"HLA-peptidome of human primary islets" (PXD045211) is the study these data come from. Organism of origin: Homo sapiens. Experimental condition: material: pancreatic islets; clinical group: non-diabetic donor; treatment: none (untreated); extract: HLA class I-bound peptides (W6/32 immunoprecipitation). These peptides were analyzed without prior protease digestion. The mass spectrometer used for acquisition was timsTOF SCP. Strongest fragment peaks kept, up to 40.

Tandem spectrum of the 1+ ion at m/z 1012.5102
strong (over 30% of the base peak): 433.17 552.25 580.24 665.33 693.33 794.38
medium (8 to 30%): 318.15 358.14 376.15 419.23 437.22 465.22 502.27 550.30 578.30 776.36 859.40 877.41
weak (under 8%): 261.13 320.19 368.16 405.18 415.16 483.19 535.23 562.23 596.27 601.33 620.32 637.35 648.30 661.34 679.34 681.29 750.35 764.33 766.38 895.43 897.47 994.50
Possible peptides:
1) DPYGFLTTV 99%
Mods: none
Elemental formula: C48H69N9O15
Calculated monoisotopic mass: 1011.4913 Da
Matched intensity: 81%
Bond coverage: 7 of 8
Observed mass: 1011.503 Da
Interpreted peaks: 580.24: b5; 693.33: b6; 552.25: a5; 433.17: b4; 794.38: b7; 665.33: a6; 776.36: b7-H2O; 877.41: b8-H2O; 376.15: b3; 465.22: int. PYGF; 578.30: int. PYGFL; 419.23: int. GFLT; 895.43: b8; 766.38: a7; 562.23: b5-H2O; 994.50: p-H2O; 368.16: int. YGF; 415.16: b4-H2O; 679.34: int. PYGFLT; 637.35: y6; 897.47: y8; 405.18: a4; 320.19: y3